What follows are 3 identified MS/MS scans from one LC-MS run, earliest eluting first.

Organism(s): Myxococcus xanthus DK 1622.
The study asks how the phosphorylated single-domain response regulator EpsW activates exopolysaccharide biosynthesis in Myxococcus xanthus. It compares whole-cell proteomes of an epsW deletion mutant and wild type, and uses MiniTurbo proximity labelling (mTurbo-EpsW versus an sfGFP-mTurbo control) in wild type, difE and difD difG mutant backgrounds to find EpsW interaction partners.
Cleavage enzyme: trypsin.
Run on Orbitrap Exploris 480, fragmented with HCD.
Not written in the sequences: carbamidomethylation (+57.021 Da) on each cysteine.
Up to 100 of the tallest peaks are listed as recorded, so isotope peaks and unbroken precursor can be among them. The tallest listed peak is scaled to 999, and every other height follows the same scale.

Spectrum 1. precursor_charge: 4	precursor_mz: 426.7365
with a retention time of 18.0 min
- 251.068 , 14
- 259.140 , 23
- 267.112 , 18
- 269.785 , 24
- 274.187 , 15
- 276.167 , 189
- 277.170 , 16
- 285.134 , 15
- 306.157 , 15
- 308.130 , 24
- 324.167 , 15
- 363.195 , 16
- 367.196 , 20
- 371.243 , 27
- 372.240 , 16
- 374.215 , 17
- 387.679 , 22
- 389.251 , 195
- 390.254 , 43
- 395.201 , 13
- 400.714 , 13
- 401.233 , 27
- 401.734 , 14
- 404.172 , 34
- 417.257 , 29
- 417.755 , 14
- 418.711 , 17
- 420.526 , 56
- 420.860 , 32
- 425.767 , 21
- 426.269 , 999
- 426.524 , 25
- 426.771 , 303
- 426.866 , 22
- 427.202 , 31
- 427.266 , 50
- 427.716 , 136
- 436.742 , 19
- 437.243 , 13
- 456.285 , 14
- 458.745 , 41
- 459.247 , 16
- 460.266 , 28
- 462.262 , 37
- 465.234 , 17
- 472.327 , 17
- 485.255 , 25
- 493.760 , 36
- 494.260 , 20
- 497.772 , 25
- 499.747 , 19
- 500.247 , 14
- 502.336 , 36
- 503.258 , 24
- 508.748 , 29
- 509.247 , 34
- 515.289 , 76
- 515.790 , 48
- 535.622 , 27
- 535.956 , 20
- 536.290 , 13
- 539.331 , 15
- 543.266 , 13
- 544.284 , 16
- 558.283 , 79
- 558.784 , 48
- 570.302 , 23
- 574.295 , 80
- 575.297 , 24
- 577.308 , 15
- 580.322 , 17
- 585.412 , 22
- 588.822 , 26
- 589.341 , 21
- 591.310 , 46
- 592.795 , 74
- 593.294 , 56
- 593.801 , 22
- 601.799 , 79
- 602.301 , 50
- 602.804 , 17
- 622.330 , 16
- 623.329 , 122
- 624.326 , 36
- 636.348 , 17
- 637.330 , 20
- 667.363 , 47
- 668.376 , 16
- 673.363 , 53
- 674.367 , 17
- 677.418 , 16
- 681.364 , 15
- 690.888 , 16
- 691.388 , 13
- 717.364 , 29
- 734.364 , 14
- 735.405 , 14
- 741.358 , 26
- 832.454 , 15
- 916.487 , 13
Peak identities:
276.167  y2
389.251  y3
502.336  y4
832.454  y7
485.255  y8^2
690.888  y12^2
535.622  y14^3
324.167  b3
395.201  b4
509.247  b5
622.330  b6
735.405  b7
436.742  b8^2
493.760  b9^2
558.283  b10^2
601.799  b11^2
259.140  y2-17
371.243  y3-18
589.341  y10-18^2
306.157  b3-18
592.795  b11-18^2
277.170  y2+i
390.254  y3+i
437.243  b8^2+i
494.260  b9^2+i
535.956  y14^3+i
536.290  y14^3+2i
558.784  b10^2+i
593.294  b11-18^2+i
593.801  b11-18^2+2i
602.301  b11^2+i
602.804  b11^2+2i
691.388  y12^2+i
Assignment: VSHANILHNESLITR [confident]
From protein: Non-ribosomal peptide synthase (MXAN_4532, Q1D3S3) | Residues whose order the peaks leave open: S2-H3, T14-R15
Probably mixed in: TFIDKVAEAQR, charge 3, m/z 426.57; its peaks: y3 374.215, y4 503.258, y5 574.295, y6 673.363, y8 916.487

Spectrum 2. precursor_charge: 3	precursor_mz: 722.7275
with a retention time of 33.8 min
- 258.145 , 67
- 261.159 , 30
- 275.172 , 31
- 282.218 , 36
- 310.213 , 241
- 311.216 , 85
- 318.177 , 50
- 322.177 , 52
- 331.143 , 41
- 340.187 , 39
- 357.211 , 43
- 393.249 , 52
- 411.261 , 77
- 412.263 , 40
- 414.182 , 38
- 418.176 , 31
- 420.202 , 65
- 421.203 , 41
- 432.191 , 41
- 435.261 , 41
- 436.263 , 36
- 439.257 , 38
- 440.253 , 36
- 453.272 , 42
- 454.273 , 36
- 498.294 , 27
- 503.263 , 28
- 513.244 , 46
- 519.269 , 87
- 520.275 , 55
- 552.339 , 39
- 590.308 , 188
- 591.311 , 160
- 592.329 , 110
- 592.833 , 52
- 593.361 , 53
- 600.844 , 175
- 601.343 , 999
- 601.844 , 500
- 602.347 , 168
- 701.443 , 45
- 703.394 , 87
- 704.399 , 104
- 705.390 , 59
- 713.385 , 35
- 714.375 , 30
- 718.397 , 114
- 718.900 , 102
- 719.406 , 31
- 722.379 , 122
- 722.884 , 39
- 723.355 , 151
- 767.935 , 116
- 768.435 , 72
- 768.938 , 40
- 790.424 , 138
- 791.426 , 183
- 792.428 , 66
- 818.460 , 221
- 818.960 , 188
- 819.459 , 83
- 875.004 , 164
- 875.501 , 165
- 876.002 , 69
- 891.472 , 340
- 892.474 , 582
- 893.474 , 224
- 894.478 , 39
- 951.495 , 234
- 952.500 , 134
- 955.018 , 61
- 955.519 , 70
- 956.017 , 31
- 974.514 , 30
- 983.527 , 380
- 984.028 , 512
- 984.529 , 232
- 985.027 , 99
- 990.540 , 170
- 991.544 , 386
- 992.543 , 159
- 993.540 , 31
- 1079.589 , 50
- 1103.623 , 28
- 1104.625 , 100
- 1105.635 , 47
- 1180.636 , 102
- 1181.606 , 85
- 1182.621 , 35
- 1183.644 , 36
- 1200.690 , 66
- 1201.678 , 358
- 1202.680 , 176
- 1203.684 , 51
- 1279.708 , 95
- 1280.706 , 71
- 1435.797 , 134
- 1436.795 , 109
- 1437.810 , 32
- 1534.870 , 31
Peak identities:
261.159  y2
318.177  y3
951.495  y8
1079.589  y9
1180.636  y10
1279.708  y11
1435.797  y13
718.397  y13^2
1534.870  y14
767.935  y14^2
818.460  y15^2
875.004  y16^2
955.018  y17^2
983.527  y18^2
258.145  b3
418.176  b4
974.514  y18-18^2
513.244  b5-18
331.143  int(LGC)
357.211  int(TVGV)
432.191  int(GCLT)
718.900  y13^2+i
719.406  y13^2+2i
768.435  y14^2+i
768.938  y14^2+2i
818.960  y15^2+i
819.459  y15^2+2i
875.501  y16^2+i
876.002  y16^2+2i
952.500  y8+i
955.519  y17^2+i
956.017  y17^2+2i
984.028  y18^2+i
984.529  y18^2+2i
985.027  y18^2+3i
1280.706  y11+i
1436.795  y13+i
1437.810  y13+2i
Assignment: SLGCLTVGVVTKPFLFEGNK [confident]
From protein: Cell division protein FtsZ (ftsZ, Q1D0T7) | Residues whose order the peaks leave open: S1-L2, G8-V9, P13-E17, N19-K20
Probably mixed in: EIPLVTSIAVMNR, charge 2, m/z 721.91; its peaks: b3 340.187, y3 420.202, b4 453.272, y4 519.269, b5 552.339, y5 590.308, y6 703.394, y7 790.424, y8 891.472, y9 990.540, y10 1103.623

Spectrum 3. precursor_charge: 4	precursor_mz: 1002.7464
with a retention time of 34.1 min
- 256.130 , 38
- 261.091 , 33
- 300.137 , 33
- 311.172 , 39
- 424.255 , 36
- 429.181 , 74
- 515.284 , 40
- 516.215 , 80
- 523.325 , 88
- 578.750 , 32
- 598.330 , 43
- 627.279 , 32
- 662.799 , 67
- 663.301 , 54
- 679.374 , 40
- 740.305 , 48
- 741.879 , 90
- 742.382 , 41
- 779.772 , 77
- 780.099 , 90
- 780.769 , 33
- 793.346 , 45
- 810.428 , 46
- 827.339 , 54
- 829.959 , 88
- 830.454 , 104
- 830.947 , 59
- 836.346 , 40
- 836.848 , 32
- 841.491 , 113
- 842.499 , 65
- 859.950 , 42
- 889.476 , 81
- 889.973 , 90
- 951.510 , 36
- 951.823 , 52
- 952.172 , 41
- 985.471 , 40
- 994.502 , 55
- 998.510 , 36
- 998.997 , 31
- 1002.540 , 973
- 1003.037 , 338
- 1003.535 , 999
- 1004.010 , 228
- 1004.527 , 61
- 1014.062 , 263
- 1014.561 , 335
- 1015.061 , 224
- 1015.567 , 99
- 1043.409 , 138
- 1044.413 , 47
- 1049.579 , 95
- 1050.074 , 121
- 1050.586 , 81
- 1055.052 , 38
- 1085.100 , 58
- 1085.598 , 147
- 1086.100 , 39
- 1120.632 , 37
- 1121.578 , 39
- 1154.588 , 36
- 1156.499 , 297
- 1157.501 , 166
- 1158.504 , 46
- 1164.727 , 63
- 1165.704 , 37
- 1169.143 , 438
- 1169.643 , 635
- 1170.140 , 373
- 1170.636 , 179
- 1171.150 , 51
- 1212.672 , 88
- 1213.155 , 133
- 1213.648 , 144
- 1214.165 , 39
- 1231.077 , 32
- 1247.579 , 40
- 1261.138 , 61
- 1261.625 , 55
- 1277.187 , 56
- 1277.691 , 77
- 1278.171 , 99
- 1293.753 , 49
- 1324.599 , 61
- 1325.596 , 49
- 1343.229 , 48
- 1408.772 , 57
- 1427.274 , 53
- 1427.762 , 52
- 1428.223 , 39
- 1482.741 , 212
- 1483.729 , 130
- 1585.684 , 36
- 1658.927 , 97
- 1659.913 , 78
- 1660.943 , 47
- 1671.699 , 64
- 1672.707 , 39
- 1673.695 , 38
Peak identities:
841.491  y9
1164.727  y12
1293.753  y13
1658.927  y16
829.959  y16^2
1014.062  y20^2
1049.579  y21^2
1085.100  y22^2
1120.632  y23^2
1169.143  y24^2
779.772  y24^3
1212.672  y25^2
1277.187  y26^2
951.510  y29^3
261.091  b2
740.305  b7
827.339  b8
1043.409  b10
1156.499  b11
578.750  b11^2
627.279  b12^2
1324.599  b13
662.799  b13^2
1671.699  b16
836.346  b16^2
998.510  parent-17^4
256.130  int(SPA)
300.137  int(PAM)
311.172  int(PAAA)
429.181  int(PAME)
516.215  int(PAMES)
663.301  b13^2+i
830.454  y16^2+i
836.848  b16^2+i
842.499  y9+i
1014.561  y20^2+i
1015.061  y20^2+2i
1015.567  y20^2+3i
1044.413  b10+i
1050.074  y21^2+i
1085.598  y22^2+i
1086.100  y22^2+2i
1157.501  b11+i
1158.504  b11+2i
1169.643  y24^2+i
1170.140  y24^2+2i
1170.636  y24^2+3i
1277.691  y26^2+i
1325.596  b13+i
1672.707  b16+i
Assignment: MEHAEAASTDLPAMESPAAAPSALPHMEPLLPGVSVGVAR [probable]
From protein: RDD domain-containing protein (MXAN_1131, Q1DD82) | Residues whose order the peaks leave open: M1-E2, H3-A7, T9-D10, P21-L24, P25-M27, P29-L31, P32-R40